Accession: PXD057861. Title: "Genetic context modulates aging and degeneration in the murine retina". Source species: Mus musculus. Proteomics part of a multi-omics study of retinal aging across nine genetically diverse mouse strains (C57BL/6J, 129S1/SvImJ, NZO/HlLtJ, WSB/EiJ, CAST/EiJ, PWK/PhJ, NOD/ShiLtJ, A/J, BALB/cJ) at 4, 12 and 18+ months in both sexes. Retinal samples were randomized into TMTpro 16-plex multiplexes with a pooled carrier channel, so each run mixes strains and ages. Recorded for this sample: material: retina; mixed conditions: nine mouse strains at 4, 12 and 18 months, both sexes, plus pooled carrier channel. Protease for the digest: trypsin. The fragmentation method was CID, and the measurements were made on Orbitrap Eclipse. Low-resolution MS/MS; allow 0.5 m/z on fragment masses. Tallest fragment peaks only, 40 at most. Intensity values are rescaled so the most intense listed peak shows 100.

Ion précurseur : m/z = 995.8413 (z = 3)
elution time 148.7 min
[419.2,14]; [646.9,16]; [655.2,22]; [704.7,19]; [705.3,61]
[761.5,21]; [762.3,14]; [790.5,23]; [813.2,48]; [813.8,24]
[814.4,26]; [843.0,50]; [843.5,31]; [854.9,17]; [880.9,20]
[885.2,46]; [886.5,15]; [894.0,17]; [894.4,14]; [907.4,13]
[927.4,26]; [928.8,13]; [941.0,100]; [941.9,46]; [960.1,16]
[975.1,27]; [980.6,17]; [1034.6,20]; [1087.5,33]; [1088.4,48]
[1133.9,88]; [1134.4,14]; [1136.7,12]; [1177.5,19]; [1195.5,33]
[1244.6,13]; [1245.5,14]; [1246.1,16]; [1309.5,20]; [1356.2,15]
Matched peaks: b1 = 419.2; b11^2+ = 761.5; y7 = 813.2; b12^2+ = 843.0; b13^2+ = 894.0; y8 = 927.4; b14-H2O^2+ = 941.0; y9 = 1087.5; b19^2+ = 1244.6
Suggested sequence: [TMTpro]-NPIYSITTDVLYTIC[Carbamidomethyl]NPC[Carbamidomethyl]GPVQR, 0.60
Precursor neutral mass: 2984.502 Da